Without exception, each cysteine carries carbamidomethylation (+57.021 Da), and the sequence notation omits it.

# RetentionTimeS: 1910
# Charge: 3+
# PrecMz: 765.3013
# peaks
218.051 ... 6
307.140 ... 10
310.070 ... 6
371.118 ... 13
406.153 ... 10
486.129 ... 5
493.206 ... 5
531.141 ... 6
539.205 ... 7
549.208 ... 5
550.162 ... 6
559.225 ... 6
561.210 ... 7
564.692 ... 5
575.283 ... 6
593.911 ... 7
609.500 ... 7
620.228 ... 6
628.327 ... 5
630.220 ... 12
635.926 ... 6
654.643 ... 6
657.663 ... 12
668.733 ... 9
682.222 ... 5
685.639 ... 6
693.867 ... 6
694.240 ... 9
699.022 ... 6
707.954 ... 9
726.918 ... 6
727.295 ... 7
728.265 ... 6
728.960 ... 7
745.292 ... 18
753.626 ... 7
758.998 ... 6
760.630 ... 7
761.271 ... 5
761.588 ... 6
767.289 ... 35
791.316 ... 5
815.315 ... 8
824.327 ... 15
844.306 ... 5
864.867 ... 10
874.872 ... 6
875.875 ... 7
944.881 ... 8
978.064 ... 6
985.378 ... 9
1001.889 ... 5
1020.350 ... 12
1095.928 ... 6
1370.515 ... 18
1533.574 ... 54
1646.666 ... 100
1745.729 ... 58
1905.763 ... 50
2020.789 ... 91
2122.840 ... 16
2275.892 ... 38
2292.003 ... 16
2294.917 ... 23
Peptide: DGTDCVLYNHVCDGEHDCK
Match confidence: 99%
Elemental formula: C91H136N28O36S3
Mass error: -0.6 ppm
Cleavages seen: 11 of 18
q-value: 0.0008
Observed mass: 2292.882 Da
Assignments: 1646.666: y13, 2020.789: y16, 1745.729: y14, 1533.574: y12, 1905.763: y15, 767.289: y12²⁺, 1370.515: y11, 745.292: y6, 371.118: b4-H2O, 1020.350: y8, 630.220: b6-H2O, 307.140: y2, 864.867: y14-NH3²⁺, 985.378: b17-H2O²⁺, 707.954: y17³⁺, 815.315: y13-NH3²⁺, 944.881: y15-NH3²⁺, 728.265: y6-NH3, 620.228: y10-NH3²⁺, 559.225: y4, 531.141: b5-H2O, 1001.889: y16-H2O²⁺

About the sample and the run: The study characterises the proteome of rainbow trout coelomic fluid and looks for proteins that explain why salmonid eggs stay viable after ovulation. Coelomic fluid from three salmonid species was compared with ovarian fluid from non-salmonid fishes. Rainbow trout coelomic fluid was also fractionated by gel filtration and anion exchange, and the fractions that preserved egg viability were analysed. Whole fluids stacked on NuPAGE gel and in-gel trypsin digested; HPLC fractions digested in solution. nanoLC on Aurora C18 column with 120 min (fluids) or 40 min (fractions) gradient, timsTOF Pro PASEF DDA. Digestion: trypsin. Which instrument? timsTOF Pro.